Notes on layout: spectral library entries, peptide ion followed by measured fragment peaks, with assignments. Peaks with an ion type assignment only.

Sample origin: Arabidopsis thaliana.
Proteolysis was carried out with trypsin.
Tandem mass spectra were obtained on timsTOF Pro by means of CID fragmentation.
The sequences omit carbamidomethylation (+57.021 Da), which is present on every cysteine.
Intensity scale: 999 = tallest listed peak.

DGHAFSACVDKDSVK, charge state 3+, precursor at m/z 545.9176
333.220 97 y3
334.644 130 b7-H2O^2
381.153 298 b4
395.728 91 y7^2
458.229 64 internal VDKD
475.736 59 y8^2
576.329 76 y5
597.247 145 b6-H2O
628.314 282 y11^2
652.276 115 b12^2
686.301 196 b7
691.375 426 y6
695.799 211 b13^2
790.445 73 y7
950.483 339 y8
1372.568 286 b13-H2O
1635.771 999 prec
Confidence: 0.99

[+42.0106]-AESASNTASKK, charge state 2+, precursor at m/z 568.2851
302.138 130 a3
312.120 149 b3-H2O
362.243 72 y3
383.161 161 b4-H2O
438.241 221 y9-H2O^2
447.241 140 y9^2
470.200 68 b5-H2O
502.764 65 y10-H2O^2
503.259 238 y10-NH3^2
511.775 212 y10^2
559.288 105 prec-H2O^2
648.384 389 y6
718.382 98 y7-NH3
735.408 999 y7
806.446 717 y8
861.371 82 b9
875.469 105 y9-H2O
893.482 803 y9
1022.515 156 y10
Confidence: 0.99

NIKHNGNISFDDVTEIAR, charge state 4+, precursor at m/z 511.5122
200.138 50 a2
246.159 99 y2
332.685 64 b6^2
359.244 169 y3
399.203 35 internal NGNI
470.276 48 y4-H2O
476.277 30 b4-NH3
481.252 71 b9-NH3^2
488.292 453 y4
489.767 74 b9^2
493.293 47 b4
571.328 50 y5-H2O
589.342 999 y5
590.321 39 b5-NH3
620.813 44 b11^2
678.331 235 b12^2
761.363 50 b7-NH3
Confidence: 0.99